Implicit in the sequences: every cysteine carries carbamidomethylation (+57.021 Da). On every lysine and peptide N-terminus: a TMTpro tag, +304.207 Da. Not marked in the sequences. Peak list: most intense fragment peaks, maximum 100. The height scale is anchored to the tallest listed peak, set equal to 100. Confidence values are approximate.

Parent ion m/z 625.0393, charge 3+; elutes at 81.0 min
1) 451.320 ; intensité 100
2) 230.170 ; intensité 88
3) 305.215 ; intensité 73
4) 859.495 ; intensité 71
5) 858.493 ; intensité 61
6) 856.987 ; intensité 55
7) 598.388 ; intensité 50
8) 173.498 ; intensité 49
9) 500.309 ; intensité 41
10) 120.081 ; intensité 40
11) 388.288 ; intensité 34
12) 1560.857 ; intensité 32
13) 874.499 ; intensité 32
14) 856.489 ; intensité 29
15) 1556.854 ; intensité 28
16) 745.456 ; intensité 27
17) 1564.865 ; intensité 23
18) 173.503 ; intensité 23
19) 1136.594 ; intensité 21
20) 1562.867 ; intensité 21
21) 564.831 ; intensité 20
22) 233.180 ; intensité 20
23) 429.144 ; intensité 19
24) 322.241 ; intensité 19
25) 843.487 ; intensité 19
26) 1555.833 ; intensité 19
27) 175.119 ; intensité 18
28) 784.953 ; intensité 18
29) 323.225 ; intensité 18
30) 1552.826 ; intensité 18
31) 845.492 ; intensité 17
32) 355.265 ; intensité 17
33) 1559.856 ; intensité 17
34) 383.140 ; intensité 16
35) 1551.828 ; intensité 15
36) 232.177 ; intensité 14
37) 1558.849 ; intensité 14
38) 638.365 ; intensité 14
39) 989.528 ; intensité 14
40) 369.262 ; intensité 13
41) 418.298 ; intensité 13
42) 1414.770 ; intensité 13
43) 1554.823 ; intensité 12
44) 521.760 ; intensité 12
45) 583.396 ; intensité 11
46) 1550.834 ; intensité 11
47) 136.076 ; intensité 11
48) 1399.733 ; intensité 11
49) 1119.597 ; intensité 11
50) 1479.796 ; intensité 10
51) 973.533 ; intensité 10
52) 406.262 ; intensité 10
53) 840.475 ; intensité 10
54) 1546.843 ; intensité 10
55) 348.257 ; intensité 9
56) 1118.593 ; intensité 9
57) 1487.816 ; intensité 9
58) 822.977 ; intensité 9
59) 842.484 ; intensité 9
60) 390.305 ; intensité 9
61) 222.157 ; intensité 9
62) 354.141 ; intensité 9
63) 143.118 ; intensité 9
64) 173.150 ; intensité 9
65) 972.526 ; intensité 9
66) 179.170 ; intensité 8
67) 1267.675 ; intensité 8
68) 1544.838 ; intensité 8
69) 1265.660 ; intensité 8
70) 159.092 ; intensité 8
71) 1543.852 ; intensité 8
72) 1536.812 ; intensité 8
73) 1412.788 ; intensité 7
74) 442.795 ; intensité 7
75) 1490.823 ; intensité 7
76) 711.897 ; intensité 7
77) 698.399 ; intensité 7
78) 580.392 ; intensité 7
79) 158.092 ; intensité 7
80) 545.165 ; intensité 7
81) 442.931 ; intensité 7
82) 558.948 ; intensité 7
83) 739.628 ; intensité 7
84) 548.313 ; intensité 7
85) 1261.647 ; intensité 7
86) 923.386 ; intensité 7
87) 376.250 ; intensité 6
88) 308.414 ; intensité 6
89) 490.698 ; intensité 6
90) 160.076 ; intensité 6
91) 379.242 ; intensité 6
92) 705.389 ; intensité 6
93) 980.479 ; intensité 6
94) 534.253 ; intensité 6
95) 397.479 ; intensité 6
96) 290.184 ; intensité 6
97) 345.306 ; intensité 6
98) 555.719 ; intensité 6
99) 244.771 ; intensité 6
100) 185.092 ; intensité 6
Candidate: KFDEFFK
Estimated confidence: very high
Also possible: none found
Formula: C72[13C]21H140N12[15N]6O21 | Calculated monoisotopic mass: 1872.0967 Da | Mass error: -0.3 ppm | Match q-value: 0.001 | From protein: Glypican 4 (Gpc4, Q642B0) | Taxon: Rattus norvegicus | Order not shown by the fragments: none
Identified fragments: 451.32 y1, 598.39 y2, 745.46 y3, 874.50 y4, 989.53 y5, 1136.59 y6, 369.26 b1^2+, 442.80 b2^2+, 500.31 b3^2+, 564.83 b4^2+, 638.37 b5^2+, 711.90 b6^2+, 856.49 y4-18, 1118.59 y6-18, 120.08 Imm-F, 305.22 cleaved tag, 1119.60 y6-18 isotope

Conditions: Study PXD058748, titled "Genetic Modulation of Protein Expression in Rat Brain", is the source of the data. Organism: Rattus norvegicus. Sample conditions: material: whole brain. The peptides come from proteins digested with trypsin. MS instrument: Orbitrap Fusion | fragmentation: HCD.